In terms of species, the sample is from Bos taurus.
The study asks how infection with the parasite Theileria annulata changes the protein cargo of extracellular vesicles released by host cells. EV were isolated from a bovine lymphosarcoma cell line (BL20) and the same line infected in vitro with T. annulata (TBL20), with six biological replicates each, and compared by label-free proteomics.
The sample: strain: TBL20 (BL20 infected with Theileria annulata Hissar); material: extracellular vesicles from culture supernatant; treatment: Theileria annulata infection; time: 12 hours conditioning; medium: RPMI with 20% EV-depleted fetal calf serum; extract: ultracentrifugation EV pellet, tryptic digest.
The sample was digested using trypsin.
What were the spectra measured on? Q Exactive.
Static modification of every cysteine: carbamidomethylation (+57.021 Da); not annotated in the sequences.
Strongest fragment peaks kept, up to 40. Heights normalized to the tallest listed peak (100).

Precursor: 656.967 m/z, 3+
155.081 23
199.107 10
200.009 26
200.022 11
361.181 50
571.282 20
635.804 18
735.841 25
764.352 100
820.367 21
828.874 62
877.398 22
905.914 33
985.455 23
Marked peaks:
361.181 y3 +GER
985.455 y9
571.282 y10 2+ +R
635.804 y11 2+ +E
735.841 y13 2+ +AE
764.352 y14 2+ +G
828.874 y15 2+ +E
877.398 y16 2+ +P
905.914 y17 2+ +G
820.367 y15-NH3 2+
155.081 internal GP
Best candidate: SAGPEGAEERPSPVEDGER
P(correct): 0.99
Other candidates: none
Modified residues: none
Chemical formula: C79H125N25O34
Intensity explained: 89%
Bonds covered: 9 of 18
Taxon: Bos taurus